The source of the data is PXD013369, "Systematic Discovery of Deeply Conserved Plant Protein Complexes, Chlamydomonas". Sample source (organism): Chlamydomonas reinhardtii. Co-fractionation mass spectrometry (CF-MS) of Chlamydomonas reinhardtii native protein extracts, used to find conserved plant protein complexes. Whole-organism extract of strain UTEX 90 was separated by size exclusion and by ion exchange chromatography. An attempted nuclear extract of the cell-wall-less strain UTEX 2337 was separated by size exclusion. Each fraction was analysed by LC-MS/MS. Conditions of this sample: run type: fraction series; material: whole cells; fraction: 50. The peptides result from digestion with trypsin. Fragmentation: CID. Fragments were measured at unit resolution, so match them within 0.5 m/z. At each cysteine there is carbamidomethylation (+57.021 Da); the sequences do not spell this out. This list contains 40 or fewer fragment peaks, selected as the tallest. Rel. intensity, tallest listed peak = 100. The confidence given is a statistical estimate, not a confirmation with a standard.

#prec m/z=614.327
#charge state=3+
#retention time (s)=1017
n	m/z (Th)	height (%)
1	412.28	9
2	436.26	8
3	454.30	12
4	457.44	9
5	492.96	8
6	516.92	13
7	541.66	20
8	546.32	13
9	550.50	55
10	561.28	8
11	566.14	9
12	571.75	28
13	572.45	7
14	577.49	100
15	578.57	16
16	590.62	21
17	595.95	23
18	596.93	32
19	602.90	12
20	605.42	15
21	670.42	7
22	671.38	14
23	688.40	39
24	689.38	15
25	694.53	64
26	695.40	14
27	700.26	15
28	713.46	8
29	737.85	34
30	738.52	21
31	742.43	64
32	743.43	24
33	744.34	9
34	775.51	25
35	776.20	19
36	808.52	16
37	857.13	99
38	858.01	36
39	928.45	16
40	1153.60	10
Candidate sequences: {"KPVEPHPQADPVAATQR": 0.90}
Elemental formula: C80H129N25O25 | Monoisotopic mass: 1839.9591 Da | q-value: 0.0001 | Protein match: Protein-serine/threonine phosphatase (CHLRE_03g158050v5, A0A2K3DW70) | Taxon: Chlamydomonas reinhardtii | Measured neutral mass: 1839.959 Da
Fragment annotation: y11 2+ at 577.49, y16 2+ at 857.13, y13 2+ at 694.53, y7 at 742.43, b10 2+ at 550.50, b6 at 688.40, y16 3+ at 571.75, y7 M+1 at 743.43, y9 at 928.45, y15 2+ at 808.52, b6 M+1 at 689.38, b6-NH3 at 671.38, y5 at 546.32, b4 at 454.30, y11 at 1153.60, b9 2+ at 492.96, b4-H2O at 436.26, b6-H2O at 670.42